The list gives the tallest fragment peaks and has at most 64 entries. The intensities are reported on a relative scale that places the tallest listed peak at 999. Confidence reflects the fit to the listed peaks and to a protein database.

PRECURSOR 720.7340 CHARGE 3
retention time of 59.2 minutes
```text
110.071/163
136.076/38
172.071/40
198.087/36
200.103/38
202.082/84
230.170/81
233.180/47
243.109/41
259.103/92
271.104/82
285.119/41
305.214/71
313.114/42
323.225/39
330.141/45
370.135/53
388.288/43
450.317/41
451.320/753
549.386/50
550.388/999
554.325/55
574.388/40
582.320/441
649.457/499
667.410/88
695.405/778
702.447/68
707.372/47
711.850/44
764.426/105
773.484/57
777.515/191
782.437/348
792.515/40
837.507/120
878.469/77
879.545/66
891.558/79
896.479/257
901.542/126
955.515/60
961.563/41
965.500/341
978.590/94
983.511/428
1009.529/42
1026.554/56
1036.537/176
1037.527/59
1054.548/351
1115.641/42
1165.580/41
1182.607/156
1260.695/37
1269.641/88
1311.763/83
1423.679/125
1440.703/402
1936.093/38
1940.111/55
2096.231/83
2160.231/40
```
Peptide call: [TMTpro]-NYISNSAQSNGAVVK[TMTpro]
Conf.: confident
Elemental formula: C81[13C]14H156N22[15N]4O30 | Precursor error: -1.4 ppm | Matched intensity: 81% | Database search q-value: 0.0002 | Observed mass: 2159.180 Da
Peak assignments:
```text
110.071/163 [unknown]
136.076/38 [imm(Y)]
172.071/40 [NG internal]
198.087/36 [unknown]
200.103/38 [AQ internal]
202.082/84 [SN internal]
230.170/81 [unknown]
233.180/47 [unknown]
243.109/41 [NGA internal]
259.103/92 [SNG internal]
271.104/82 [unknown]
285.119/41 [unknown]
305.214/71 [cleaved tag]
313.114/42 [unknown]
323.225/39 [unknown]
330.141/45 [QSN internal]
370.135/53 [unknown]
388.288/43 [unknown]
450.317/41 [unknown]
451.320/753 [y_1+]
549.386/50 [unknown]
550.388/999 [y_2+]
554.325/55 [a_2+]
574.388/40 [unknown]
582.320/441 [b_2+]
649.457/499 [y_3+]
667.410/88 [a_3+]
695.405/778 [b_3+]
702.447/68 [unknown]
707.372/47 [unknown]
711.850/44 [unknown]
764.426/105 [b_4-H2O+]
773.484/57 [unknown]
777.515/191 [y_5+]
782.437/348 [b_4+]
792.515/40 [unknown]
837.507/120 [unknown]
878.469/77 [b_5-H2O+]
879.545/66 [unknown]
891.558/79 [y_6+]
896.479/257 [b_5+]
901.542/126 [unknown]
955.515/60 [a_6+]
961.563/41 [y_7-NH3+]
965.500/341 [b_6-H2O+]
978.590/94 [y_7+]
983.511/428 [b_6+]
1009.529/42 [unknown]
1026.554/56 [a_7+]
1036.537/176 [b_7-H2O+]
1037.527/59 [b_7-NH3+]
1054.548/351 [b_7+]
1115.641/42 [unknown]
1165.580/41 [b_8-NH3+]
1182.607/156 [b_8+]
1260.695/37 [unknown]
1269.641/88 [b_9+]
1311.763/83 [unknown]
1423.679/125 [b_11-NH3+]
1440.703/402 [b_11+]
1936.093/38 [unknown]
1940.111/55 [unknown]
2096.231/83 [unknown]
2160.231/40 [unknown]
```

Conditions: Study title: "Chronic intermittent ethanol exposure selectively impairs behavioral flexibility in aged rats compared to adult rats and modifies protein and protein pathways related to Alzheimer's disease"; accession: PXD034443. Sample: Rattus norvegicus. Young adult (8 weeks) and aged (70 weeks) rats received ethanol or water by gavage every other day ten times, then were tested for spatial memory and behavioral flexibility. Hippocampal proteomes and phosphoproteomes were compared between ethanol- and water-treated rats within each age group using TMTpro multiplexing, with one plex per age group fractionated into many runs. Sample details: material: hippocampus; time: young adult (8 weeks old at start); tmt mix: ethanol gavage and water gavage rats; fraction: 7. For digestion, trypsin was used. Instrument = Q Exactive HF.